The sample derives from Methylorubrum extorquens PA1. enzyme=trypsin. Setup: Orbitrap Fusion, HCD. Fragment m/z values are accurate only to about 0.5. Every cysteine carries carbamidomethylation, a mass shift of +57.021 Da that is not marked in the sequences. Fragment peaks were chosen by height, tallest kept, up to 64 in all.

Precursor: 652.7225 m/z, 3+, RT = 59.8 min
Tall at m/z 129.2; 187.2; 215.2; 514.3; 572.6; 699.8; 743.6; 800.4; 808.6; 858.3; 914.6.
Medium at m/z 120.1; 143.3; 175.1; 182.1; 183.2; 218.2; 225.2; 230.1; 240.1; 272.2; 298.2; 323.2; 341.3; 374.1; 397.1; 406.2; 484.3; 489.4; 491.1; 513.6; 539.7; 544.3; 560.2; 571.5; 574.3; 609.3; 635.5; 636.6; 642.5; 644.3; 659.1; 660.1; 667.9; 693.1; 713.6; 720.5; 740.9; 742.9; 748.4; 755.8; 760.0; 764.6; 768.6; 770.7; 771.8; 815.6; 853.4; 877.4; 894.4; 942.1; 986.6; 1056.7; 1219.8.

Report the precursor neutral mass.
Evaluating 3 × (m/z − 1.00728) gives 1955.146 Da.

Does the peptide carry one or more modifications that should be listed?
Nope.

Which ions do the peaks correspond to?
218.2  y2 +AK
815.6  y7
1056.7  y10 +AGI
1219.8  y11 +Y
660.1  y12^2 +V
760.0  y14^2 +EA
808.6  y15^2 +P
858.3  y16^2 +V
914.6  y17^2 +I
341.3  b3 +KIV
571.5  b11^2
635.5  b12^2 +K
693.1  b13^2 +D
129.2  y1-H2O
225.2  b2-NH3
720.5  b7-NH3
572.6  y5 or y16^3

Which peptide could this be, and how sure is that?
KIVPEAVYAGIKDQIIAK (prob. 0.99)

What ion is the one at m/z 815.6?
Identity of m/z 815.6: y7 - the last 7 residues (KDQIIAK), charge 1+.

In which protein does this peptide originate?
Helix-hairpin-helix domain-containing protein (KEC54_14150, A0A1P8QU88), residues 102 to 119; it is shared, with other genes numbering 1.

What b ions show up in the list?
b3, b11, b12 and b13.

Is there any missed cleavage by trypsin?
The count is 2, after K1 and K12.